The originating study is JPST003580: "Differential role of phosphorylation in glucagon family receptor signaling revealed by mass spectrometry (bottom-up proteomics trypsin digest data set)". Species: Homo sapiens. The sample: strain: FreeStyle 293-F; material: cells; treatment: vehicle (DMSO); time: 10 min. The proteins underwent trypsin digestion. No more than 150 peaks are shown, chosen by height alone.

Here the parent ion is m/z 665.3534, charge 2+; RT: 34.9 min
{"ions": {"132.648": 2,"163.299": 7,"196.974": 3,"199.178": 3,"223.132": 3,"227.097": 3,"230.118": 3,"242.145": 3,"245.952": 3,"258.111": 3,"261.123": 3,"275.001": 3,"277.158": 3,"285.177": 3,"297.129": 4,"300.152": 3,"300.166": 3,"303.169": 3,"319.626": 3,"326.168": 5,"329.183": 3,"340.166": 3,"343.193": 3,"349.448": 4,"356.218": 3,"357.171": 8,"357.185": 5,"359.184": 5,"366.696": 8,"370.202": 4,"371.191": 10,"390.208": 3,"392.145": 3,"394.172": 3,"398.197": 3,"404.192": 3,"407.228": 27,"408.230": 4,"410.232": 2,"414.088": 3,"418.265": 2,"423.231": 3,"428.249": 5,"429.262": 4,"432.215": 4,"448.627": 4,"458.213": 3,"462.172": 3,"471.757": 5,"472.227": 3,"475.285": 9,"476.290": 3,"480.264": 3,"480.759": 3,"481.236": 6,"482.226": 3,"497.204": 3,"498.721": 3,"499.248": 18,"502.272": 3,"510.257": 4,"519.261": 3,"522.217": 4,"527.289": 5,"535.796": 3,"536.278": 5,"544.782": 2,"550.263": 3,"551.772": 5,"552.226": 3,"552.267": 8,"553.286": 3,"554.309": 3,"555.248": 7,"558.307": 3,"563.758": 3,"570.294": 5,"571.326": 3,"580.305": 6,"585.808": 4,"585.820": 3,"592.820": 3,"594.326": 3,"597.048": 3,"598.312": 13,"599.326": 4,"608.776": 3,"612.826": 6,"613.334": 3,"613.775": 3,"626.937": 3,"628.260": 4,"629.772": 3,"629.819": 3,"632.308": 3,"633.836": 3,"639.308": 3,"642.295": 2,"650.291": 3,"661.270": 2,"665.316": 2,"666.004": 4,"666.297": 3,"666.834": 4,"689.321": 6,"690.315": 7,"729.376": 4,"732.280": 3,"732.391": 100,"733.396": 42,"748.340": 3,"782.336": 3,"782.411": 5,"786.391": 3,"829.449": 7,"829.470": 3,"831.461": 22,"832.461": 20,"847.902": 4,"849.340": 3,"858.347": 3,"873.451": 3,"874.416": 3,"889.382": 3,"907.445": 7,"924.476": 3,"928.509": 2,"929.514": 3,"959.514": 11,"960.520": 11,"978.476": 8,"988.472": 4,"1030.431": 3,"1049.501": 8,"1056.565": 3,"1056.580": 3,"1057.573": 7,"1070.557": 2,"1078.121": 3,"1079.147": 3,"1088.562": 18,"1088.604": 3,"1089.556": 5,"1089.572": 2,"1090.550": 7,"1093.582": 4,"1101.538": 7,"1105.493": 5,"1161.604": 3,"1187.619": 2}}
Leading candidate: [+57.0215]-LEAQVQELQSK
Estimated confidence: very low
Precursor neutral mass: 1328.692 Da
Identified fragments:
732.391 → y6
733.396 → y6 13C
407.228 → y7-H2O++
831.461 → y7
832.461 → y7 13C
499.248 → b4
598.312 → b5
960.520 → y8 13C
959.514 → y8
371.191 → b3
475.285 → y4
366.696 → y6++
580.305 → y10++
481.236 → b4-H2O
471.757 → y8-NH3++
476.290 → y4 13C
482.226 → b4-NH3
300.152 → b2
480.264 → y8++
343.193 → a3